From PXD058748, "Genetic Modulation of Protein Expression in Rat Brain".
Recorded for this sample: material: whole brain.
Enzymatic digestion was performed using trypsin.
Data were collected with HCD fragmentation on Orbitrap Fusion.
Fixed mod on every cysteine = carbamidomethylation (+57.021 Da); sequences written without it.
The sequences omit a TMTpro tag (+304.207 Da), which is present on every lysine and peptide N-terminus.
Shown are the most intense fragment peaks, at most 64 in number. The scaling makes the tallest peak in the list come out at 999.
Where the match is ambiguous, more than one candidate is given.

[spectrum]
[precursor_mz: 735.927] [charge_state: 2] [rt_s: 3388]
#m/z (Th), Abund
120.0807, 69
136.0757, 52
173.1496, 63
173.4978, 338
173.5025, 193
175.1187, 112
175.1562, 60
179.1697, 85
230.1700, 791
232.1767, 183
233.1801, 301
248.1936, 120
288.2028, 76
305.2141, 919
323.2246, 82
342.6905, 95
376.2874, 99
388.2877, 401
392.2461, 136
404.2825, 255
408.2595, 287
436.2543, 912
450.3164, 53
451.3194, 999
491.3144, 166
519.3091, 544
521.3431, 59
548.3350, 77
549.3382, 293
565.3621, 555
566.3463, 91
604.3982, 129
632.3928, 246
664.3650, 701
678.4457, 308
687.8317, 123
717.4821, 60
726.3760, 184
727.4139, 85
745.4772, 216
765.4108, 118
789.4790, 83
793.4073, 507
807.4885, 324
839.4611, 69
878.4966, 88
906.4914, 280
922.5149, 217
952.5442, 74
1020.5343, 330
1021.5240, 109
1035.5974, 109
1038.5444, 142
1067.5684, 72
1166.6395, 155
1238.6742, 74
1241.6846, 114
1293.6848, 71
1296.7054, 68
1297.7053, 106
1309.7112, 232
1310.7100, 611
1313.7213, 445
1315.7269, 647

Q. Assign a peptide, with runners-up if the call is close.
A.
- MIDELNK 0.99

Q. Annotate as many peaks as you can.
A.
* 305.2141 = cleaved tag
* 408.2595 = a1
* 436.2543 = b1
* 451.3194 = y1
* 521.3431 = a2
* 548.3350 = y2-17
* 549.3382 = b2
* 565.3621 = y2
* 664.3650 = b3
* 678.4457 = y3
* 727.4139 = precursor-17^2
* 765.4108 = a4
* 789.4790 = y4-18
* 793.4073 = b4
* 807.4885 = y4
* 878.4966 = a5
* 906.4914 = b5
* 922.5149 = y5
* 1020.5343 = b6
* 1035.5974 = y6

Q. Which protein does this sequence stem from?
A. Phosphatase and actin regulator 1 (Phactr1, P62024), residues 312 to 318.

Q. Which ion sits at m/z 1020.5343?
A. The ion b6 accounts for m/z 1020.5343: the first 6 residues (MIDELN), charge 1+.

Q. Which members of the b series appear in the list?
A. b1, b2, b3, b4, b5 and b6.